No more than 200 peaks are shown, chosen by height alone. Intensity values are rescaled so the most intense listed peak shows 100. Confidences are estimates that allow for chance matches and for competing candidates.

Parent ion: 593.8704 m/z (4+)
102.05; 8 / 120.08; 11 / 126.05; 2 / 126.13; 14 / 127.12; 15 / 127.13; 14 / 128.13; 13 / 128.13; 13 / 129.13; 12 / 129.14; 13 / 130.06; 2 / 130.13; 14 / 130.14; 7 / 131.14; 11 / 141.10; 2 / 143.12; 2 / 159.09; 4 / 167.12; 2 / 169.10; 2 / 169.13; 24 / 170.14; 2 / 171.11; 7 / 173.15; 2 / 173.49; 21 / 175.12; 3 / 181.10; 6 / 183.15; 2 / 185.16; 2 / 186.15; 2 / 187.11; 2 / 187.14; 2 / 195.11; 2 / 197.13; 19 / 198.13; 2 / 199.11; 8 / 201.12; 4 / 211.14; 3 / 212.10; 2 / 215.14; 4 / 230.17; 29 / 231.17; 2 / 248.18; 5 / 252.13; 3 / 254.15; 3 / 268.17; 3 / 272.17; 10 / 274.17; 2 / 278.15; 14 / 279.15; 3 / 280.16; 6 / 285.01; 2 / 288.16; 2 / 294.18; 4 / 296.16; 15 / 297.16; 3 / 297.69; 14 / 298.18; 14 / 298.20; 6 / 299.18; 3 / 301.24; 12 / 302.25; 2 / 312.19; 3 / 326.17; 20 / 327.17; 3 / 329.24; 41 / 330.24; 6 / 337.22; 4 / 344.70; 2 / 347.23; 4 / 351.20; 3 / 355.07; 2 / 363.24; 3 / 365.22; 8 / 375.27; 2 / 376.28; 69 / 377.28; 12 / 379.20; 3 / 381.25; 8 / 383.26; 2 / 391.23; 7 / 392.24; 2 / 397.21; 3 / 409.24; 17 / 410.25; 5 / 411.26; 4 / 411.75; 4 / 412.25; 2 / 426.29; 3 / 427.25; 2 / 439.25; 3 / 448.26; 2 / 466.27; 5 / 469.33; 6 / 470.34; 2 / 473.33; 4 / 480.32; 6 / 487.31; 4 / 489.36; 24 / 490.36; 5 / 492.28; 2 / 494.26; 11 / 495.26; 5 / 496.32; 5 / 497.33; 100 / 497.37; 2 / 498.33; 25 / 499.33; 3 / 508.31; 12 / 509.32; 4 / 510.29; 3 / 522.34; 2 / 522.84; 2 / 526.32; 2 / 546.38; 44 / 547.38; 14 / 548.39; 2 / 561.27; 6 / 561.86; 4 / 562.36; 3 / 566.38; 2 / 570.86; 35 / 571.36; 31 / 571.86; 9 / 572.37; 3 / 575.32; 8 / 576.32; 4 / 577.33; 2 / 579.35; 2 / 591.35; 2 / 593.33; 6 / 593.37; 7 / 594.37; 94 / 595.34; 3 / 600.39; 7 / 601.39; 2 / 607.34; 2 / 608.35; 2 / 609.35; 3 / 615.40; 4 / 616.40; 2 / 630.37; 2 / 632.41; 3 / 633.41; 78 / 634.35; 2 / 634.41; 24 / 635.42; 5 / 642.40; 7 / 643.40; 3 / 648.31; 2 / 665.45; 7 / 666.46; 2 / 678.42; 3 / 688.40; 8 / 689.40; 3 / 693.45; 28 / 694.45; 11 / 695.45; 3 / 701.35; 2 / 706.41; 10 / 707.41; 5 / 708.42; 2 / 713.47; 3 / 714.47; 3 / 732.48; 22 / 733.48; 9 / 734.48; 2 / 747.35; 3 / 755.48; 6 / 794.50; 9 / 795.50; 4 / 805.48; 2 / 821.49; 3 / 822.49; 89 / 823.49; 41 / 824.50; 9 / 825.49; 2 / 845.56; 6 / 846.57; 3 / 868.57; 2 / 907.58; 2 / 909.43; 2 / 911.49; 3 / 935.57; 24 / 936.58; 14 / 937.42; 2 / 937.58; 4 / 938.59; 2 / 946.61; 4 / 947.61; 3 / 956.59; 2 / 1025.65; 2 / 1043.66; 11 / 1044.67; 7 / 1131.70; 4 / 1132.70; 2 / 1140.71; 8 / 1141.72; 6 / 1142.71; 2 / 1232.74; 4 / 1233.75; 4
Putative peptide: (tmt)-VPAPVEIPVTPPTLVSGLK(tmt), 0.99
Modifications: a TMT 6/10/11-plex tag on the N-terminus and a TMT 6/10/11-plex tag on K19; Theoretical neutral mass: 2371.4496 Da; Mass error: +1.2 ppm; Share of listed intensity explained: 77%; Bond coverage: 16 of 18; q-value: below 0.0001
Fragment assignments: imm. E at 102.05, tag reporter at 126.13, tag reporter at 127.12, tag reporter at 127.13, tag reporter at 128.13, tag reporter at 128.13, tag reporter at 129.13, tag reporter at 129.14, tag reporter at 130.13, tag reporter at 130.14, tag reporter at 131.14, internal PA-CO at 141.10, internal GL-CO at 143.12, internal PP-CO at 167.12, internal PA at 169.10, internal PV-CO at 169.13, internal PV-CO isotope at 170.14, internal GL at 171.11, internal TP-H2O at 181.10, internal IP-CO at 183.15, internal VS at 187.11, internal TL-CO at 187.14, internal PP at 195.11, internal PV at 197.13, internal PV isotope at 198.13, internal TP at 199.11, internal VT at 201.12, internal IP at 211.14, internal TL at 215.14, intact tag at 230.17, intact tag isotope at 231.17, internal APV at 268.17, internal TPP-H2O at 278.15, internal TPP-H2O isotope at 279.15, internal PVT-H2O at 280.16, internal PTL-H2O at 294.18, internal TPP at 296.16, internal TPP isotope at 297.16, internal PVT at 298.18, internal PVT isotope at 299.18, a1+ at 301.24, a1+ isotope at 302.25, internal PTL at 312.19, internal PVE at 326.17, internal PVE isotope at 327.17, b1+ at 329.24, b1+ isotope at 330.24, internal PAPV at 365.22, y1+ at 376.28, y1+ isotope at 377.28, internal APVE at 397.21, internal PPTL at 409.24, internal PPTL isotope at 410.25, internal IPVT at 411.26, b2+ at 426.29, internal PVEI at 439.25, a3+ at 469.33, a3+ isotope at 470.34, y2+ at 489.36, y2+ isotope at 490.36, internal PVTPP at 492.28, internal PAPVE at 494.26, internal PAPVE isotope at 495.26, b3+ at 497.33, b3+ isotope at 498.33, b3+ 2nd isotope at 499.33, internal PPTLV at 508.31, internal PPTLV isotope at 509.32, y8++ at 522.34, y8++ isotope at 522.84, y3+ at 546.38, y3+ isotope at 547.38, y3+ 2nd isotope at 548.39, y9-H2O++ at 561.86, y9-H2O++ isotope at 562.36, y9++ at 570.86, y9++ isotope at 571.36, y9++ 2nd isotope at 571.86, y9++ 3rd isotope at 572.37, internal PVTPPT at 593.33, internal PPTLVS at 595.34, internal PAPVEI at 607.34, internal PAPVEI isotope at 608.35, y4-H2O+ at 615.40, y4-H2O+ isotope at 616.40, y4+ at 633.41, y4+ isotope at 634.41, y4+ 2nd isotope at 635.42, a5+ at 665.45, a5+ isotope at 666.46, b5+ at 693.45, b5+ isotope at 694.45, b5+ 2nd isotope at 695.45, y5+ at 732.48, y5+ isotope at 733.48, y5+ 2nd isotope at 734.48, a6+ at 794.50, a6+ isotope at 795.50, b6+ at 822.49, b6+ isotope at 823.49, b6+ 2nd isotope at 824.50, b6+ 3rd isotope at 825.49, y6+ at 845.56, y6+ isotope at 846.57, a7+ at 907.58, b7+ at 935.57, b7+ isotope at 936.58, b7+ 2nd isotope at 937.58, b7+ 3rd isotope at 938.59, y7+ at 946.61, y7+ isotope at 947.61, y8-H2O+ at 1025.65, y8+ at 1043.66, y8+ isotope at 1044.67, b9+ at 1131.70, b9+ isotope at 1132.70, y9+ at 1140.71, y9+ isotope at 1141.72, b10+ at 1232.74, b10+ isotope at 1233.75

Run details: The sample analysed here came from Sus scrofa domesticus. The sample: strain: Large White; material: myocardial tissue. Enzyme used for proteolysis: trypsin. The instrument in this experiment was Orbitrap Fusion; ions were fragmented by HCD.